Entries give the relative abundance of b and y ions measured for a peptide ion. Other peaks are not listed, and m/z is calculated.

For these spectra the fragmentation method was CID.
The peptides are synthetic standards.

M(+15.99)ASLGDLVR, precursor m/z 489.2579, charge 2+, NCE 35
759.436 = 100 [y7]
559.320 = 99 [y5]
672.404 = 67 [y6]
219.080 = 63 [b2]
306.112 = 18 [b3]
387.271 = 17 [y3]
274.187 = 15 [y2]
704.328 = 13 [b7]
502.298 = 12 [y4]
419.196 = 9 [b4]
175.119 = 9 [y1]
830.473 = 9 [y8]
803.397 = 8 [b8]
591.244 = 7 [b6]
476.217 = 3 [b5]
380.222 = 2 [y7²⁺]
336.706 = 1 [y6²⁺]
280.164 = 1 [y5²⁺]

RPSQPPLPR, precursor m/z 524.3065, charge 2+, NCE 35
891.505 = 100 [y8]
776.441 = 98 [b7]
579.361 = 64 [y5]
446.256 = 44 [y8²⁺]
469.252 = 44 [b4]
794.452 = 23 [y7]
175.119 = 22 [y1]
873.494 = 20 [b8]
272.172 = 19 [y2]
254.161 = 12 [b2]
707.420 = 11 [y6]
283.656 = 7 [b5²⁺]
482.309 = 7 [y4]
388.724 = 5 [b7²⁺]
332.182 = 5 [b6²⁺]
290.184 = 4 [y5²⁺]
341.193 = 4 [b3]
385.256 = 3 [y3]
663.357 = 3 [b6]
566.305 = 2 [b5]
235.130 = 1 [b4²⁺]
241.658 = 1 [y4²⁺]
354.214 = 1 [y6²⁺]

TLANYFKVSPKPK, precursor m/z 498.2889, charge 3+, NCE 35
639.864 = 100 [y11²⁺]
215.139 = 6 [b2]
696.406 = 4 [y12²⁺]
469.261 = 3 [b8²⁺]
469.313 = 3 [y4]
604.345 = 3 [y10²⁺]
556.345 = 1 [y5]
465.792 = 1 [y8²⁺]
547.324 = 1 [y9²⁺]
655.414 = 1 [y6]
286.176 = 1 [b3]
244.166 = 1 [y2]
673.877 = 1 [b12²⁺]
625.351 = 1 [b11²⁺]
838.446 = 1 [b7]
710.351 = 1 [b6]
419.727 = 1 [b7²⁺]
392.258 = 1 [y7²⁺]
328.211 = 1 [y6²⁺]
278.676 = 1 [y5²⁺]
563.282 = 1 [b5]
400.219 = 1 [b4]
937.514 = 1 [b8]
783.509 = 1 [y7]
235.160 = 1 [y4²⁺]
372.261 = 1 [y3]
930.577 = 1 [y8]
561.303 = 1 [b10²⁺]
1024.546 = 1 [b9]
147.113 = 1 [y1]
1093.641 = 1 [y9]

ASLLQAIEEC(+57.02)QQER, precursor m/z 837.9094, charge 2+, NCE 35
978.395 = 100 [y7]
1162.516 = 50 [y9]
849.352 = 48 [y6]
1091.479 = 48 [y8]
720.309 = 46 [y5]
697.424 = 28 [b7]
1290.574 = 21 [y10]
584.340 = 18 [b6]
702.333 = 17 [y11²⁺]
955.509 = 17 [b9]
560.279 = 15 [y4]
826.467 = 14 [b8]
432.220 = 12 [y3]
1371.657 = 11 [b12]
1500.700 = 10 [b13]
1115.540 = 10 [b10]
1243.599 = 10 [b11]
513.303 = 7 [b5]
304.162 = 7 [y2]
385.245 = 6 [b4]
645.791 = 6 [y10²⁺]
758.875 = 5 [y12²⁺]
802.391 = 3 [y13²⁺]
272.160 = 2 [b3]
1403.658 = 2 [y11]
581.761 = 1 [y9²⁺]
489.701 = 1 [y7²⁺]
546.243 = 1 [y8²⁺]
1516.742 = 1 [y12]
1603.774 = 1 [y13]

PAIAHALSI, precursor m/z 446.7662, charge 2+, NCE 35
381.219 = 100 [b8²⁺]
674.398 = 77 [b7]
219.134 = 48 [y2]
761.430 = 42 [b8]
561.314 = 36 [b6]
337.703 = 33 [b7²⁺]
724.435 = 30 [y7]
281.161 = 24 [b6²⁺]
490.277 = 20 [b5]
169.097 = 16 [b2]
611.351 = 11 [y6]
403.255 = 11 [y4]
332.218 = 10 [y3]
795.472 = 9 [y8]
245.642 = 7 [b5²⁺]
353.218 = 6 [b4]
282.181 = 6 [b3]
540.314 = 5 [y5]
132.102 = 5 [y1]
306.179 = 2 [y6²⁺]

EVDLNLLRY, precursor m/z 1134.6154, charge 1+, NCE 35
791.477 = 100 [y6]
953.541 = 17 [b8]
1005.573 = 13 [y8]
906.504 = 3 [y7]
678.393 = 3 [y5]
684.356 = 2 [b6]
564.350 = 1 [y4]
451.266 = 1 [y3]
797.440 = 1 [b7]
571.272 = 1 [b5]
457.229 = 1 [b4]
338.182 = 1 [y2]
344.145 = 1 [b3]

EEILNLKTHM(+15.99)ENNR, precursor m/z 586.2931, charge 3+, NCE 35
636.809 = 100 [y10²⁺]
693.351 = 86 [y11²⁺]
749.893 = 60 [y12²⁺]
523.246 = 37 [y8²⁺]
679.283 = 13 [y5]
459.198 = 11 [y7²⁺]
532.247 = 10 [y4]
259.092 = 9 [b2]
408.674 = 6 [y6²⁺]
372.177 = 6 [b3]
403.205 = 5 [y3]
340.145 = 4 [y5²⁺]
917.389 = 4 [y7]
791.880 = 3 [b13²⁺]
485.261 = 2 [b4]
814.415 = 2 [y13²⁺]
816.342 = 2 [y6]
613.316 = 2 [b10²⁺]
712.388 = 1 [b6]
539.798 = 1 [b9²⁺]
289.162 = 1 [y2]
599.304 = 1 [b5]
1045.484 = 1 [y8]
941.530 = 1 [b8]
840.483 = 1 [b7]
677.837 = 1 [b11²⁺]
734.859 = 1 [b12²⁺]
1078.589 = 1 [b9]
175.119 = 1 [y1]
420.745 = 1 [b7²⁺]
266.627 = 1 [y4²⁺]
1272.611 = 1 [y10]
202.106 = 1 [y3²⁺]

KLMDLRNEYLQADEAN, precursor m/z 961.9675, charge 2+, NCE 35
895.941 = 100 [b15²⁺]
795.901 = 88 [b13²⁺]
860.422 = 45 [b14²⁺]
488.254 = 29 [b4]
738.387 = 26 [b12²⁺]
702.869 = 17 [b11²⁺]
647.263 = 10 [y6]
757.439 = 9 [b6]
760.347 = 8 [y7]
871.482 = 7 [b7]
923.411 = 5 [y8]
897.920 = 4 [y15²⁺]
519.205 = 4 [y5]
601.338 = 3 [b5]
775.858 = 3 [y13²⁺]
718.344 = 3 [y12²⁺]
638.840 = 2 [b10²⁺]
841.378 = 2 [y14²⁺]
582.298 = 1 [b9²⁺]
373.227 = 1 [b3]
333.140 = 1 [y3]
448.167 = 1 [y4]

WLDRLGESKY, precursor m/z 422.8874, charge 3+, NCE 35
484.246 = 100 [y8²⁺]
540.788 = 98 [y9²⁺]
182.081 = 9 [y1]
300.171 = 9 [b2]
397.208 = 8 [y3]
426.732 = 8 [y7²⁺]
583.272 = 5 [y5]
526.251 = 4 [y4]
684.383 = 3 [b5]
571.299 = 3 [b4]
310.176 = 1 [y2]
292.140 = 1 [y5²⁺]
371.206 = 1 [b6²⁺]
342.695 = 1 [b5²⁺]
696.356 = 1 [y6]
348.682 = 1 [y6²⁺]
435.727 = 1 [b7²⁺]
479.243 = 1 [b8²⁺]
263.629 = 1 [y4²⁺]
199.108 = 1 [y3²⁺]
957.479 = 1 [b8]
286.153 = 1 [b4²⁺]
415.198 = 1 [b3]
870.447 = 1 [b7]
741.404 = 1 [b6]
967.484 = 1 [y8]
852.457 = 1 [y7]

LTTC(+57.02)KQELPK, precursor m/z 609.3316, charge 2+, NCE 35
502.266 = 100 [y8²⁺]
974.498 = 100 [b8]
244.166 = 61 [y2]
552.790 = 51 [y9²⁺]
1003.524 = 33 [y8]
861.413 = 28 [b7]
902.476 = 25 [y7]
742.446 = 22 [y6]
357.250 = 22 [y3]
451.742 = 13 [y7²⁺]
486.292 = 8 [y4]
614.351 = 7 [y5]
732.371 = 7 [b6]
215.139 = 5 [b2]
476.217 = 5 [b4]
536.279 = 3 [b9²⁺]
1071.550 = 2 [b9]
1104.572 = 1 [y9]
431.210 = 1 [b7²⁺]
316.187 = 1 [b3]
366.689 = 1 [b6²⁺]
604.312 = 1 [b5]

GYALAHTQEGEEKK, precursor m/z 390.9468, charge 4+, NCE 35
447.565 = 100 [y12³⁺]
423.886 = 9 [y11³⁺]
424.211 = 9 [y7²⁺]
221.092 = 6 [b2]
578.783 = 4 [y10²⁺]
579.265 = 4 [b11²⁺]
292.129 = 1 [b3]
362.512 = 1 [y9³⁺]
295.661 = 1 [y5²⁺]
486.233 = 1 [b9²⁺]
543.265 = 1 [y9²⁺]
275.208 = 1 [y2]
474.735 = 1 [y8²⁺]
472.225 = 1 [b13³⁺]
501.919 = 1 [y13³⁺]
635.325 = 1 [y11²⁺]
405.213 = 1 [b4]
147.113 = 1 [y1]
590.314 = 1 [y5]
404.250 = 1 [y3]
202.629 = 1 [y3²⁺]
514.743 = 1 [b10²⁺]
476.250 = 1 [b5]
360.182 = 1 [y6²⁺]
643.786 = 1 [b12²⁺]
421.711 = 1 [b8²⁺]
138.108 = 1 [y2²⁺]
719.357 = 1 [y6]
197.443 = 1 [y5³⁺]
316.826 = 1 [y8³⁺]
240.457 = 1 [y6³⁺]
267.150 = 1 [y4²⁺]
386.191 = 1 [y10³⁺]
283.143 = 1 [y7³⁺]
178.436 = 1 [y4³⁺]
714.357 = 1 [b7]
752.376 = 1 [y13²⁺]
971.458 = 1 [b9]
842.416 = 1 [b8]
707.833 = 1 [b13²⁺]
613.309 = 1 [b6]
1157.522 = 1 [b11]
135.422 = 1 [y3³⁺]

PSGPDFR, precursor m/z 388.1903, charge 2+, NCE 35
322.187 = 100 [y2]
454.193 = 81 [b5]
591.289 = 29 [y5]
678.321 = 16 [y6]
185.092 = 9 [b2]
534.267 = 5 [y4]
242.114 = 3 [b3]
175.119 = 1 [y1]
339.166 = 1 [b4]
296.148 = 1 [y5²⁺]
601.262 = 1 [b6]
437.214 = 1 [y3]
339.664 = 1 [y6²⁺]
267.637 = 1 [y4²⁺]